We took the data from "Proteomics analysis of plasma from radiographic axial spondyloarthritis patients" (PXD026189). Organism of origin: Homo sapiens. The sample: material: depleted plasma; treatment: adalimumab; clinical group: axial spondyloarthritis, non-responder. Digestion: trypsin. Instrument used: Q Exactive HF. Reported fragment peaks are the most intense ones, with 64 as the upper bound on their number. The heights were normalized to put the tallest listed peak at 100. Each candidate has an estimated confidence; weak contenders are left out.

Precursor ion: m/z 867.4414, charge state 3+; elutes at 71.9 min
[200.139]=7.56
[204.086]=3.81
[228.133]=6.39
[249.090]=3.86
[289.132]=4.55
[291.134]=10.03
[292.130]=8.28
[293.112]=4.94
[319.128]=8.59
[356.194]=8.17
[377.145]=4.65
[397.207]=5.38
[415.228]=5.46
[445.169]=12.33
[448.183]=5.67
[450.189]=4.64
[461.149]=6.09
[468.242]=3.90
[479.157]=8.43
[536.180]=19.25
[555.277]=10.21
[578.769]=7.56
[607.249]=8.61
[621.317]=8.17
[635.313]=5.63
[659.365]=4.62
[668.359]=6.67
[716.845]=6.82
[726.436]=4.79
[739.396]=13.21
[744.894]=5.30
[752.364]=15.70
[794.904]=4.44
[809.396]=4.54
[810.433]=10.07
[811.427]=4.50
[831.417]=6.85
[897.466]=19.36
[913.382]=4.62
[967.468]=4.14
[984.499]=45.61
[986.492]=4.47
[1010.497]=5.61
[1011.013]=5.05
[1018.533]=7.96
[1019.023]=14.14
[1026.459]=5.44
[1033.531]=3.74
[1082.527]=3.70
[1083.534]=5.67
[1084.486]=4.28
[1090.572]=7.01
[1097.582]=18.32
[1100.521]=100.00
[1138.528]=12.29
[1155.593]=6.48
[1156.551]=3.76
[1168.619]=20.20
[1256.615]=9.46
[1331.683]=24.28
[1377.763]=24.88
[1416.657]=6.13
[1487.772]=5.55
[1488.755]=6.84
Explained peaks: {"b3": 292.130, "y3": 397.207, "y4": 468.242, "y5": 555.277, "b10^2+": 578.769, "b11^2+": 635.313, "y6": 668.359, "b12^2+": 716.845, "y7": 739.396, "b13^2+": 752.364, "y8": 810.433, "y9": 897.466, "y10-NH3": 967.468, "y10": 984.499, "y20^2+": 1090.572, "y11": 1097.582, "b10-H2O": 1138.528, "y12": 1168.619, "y13": 1331.683}
Sequence: GAYQ(deam)NNEIKHIYAISSAALSASYK - 80%; alternatively GAYQN(deam)NEIKHIYAISSAALSASYK - 10%
Measured neutral mass: 2599.302 Da